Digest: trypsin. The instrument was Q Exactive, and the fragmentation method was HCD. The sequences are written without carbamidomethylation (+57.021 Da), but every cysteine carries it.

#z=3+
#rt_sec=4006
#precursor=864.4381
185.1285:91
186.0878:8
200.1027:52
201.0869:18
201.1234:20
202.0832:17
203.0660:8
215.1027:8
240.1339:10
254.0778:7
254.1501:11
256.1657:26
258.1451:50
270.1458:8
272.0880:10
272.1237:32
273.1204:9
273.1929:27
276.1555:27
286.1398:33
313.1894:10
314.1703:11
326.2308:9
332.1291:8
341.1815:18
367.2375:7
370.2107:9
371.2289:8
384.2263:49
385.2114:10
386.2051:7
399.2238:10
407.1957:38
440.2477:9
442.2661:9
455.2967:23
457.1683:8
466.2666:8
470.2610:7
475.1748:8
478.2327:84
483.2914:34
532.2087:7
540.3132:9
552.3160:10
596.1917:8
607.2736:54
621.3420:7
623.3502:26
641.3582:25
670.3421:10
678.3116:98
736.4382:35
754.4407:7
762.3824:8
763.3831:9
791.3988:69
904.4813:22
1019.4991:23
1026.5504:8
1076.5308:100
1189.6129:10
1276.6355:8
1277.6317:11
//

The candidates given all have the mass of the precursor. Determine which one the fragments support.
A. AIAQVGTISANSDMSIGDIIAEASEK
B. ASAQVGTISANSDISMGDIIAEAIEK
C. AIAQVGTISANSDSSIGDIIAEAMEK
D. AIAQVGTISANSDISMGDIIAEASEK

Candidate C. b and y ions matched to peaks: 9 for A, 3 for B, 19 for C and 9 for D.

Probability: 0.99
Ion assignments: 185.1285 [b2], 186.0878 [AN internal], 200.1027 [AQ internal], 201.0869 [AE internal], 201.1234 [IS internal], 202.0832 [NS internal], 203.0660 [SD internal], 256.1657 [b3], 258.1451 [y2-H2O], 272.1237 [AEA internal], 273.1204 [SAN internal], 276.1555 [y2], 286.1398 [IGD internal], 313.1894 [IAQ internal], 314.1703 [IAE internal], 332.1291 [EAM internal], 371.2289 [VGTI internal], 384.2263 [b4], 386.2051 [QVGT internal], 399.2238 [IGDI internal], 407.1957 [y3], 455.2967 [a5], 466.2666 [b5-NH3], 478.2327 [y4], 483.2914 [b5], 540.3132 [b6], 607.2736 [y5], 623.3502 [b7-H2O], 641.3582 [b7], 678.3116 [y6], 736.4382 [b8-H2O], 754.4407 [b8], 791.3988 [y7], 904.4813 [y8], 1019.4991 [y9], 1026.5504 [b11], 1076.5308 [y10], 1189.6129 [y11], 1276.6355 [y12], 1277.6317 [y12 13C]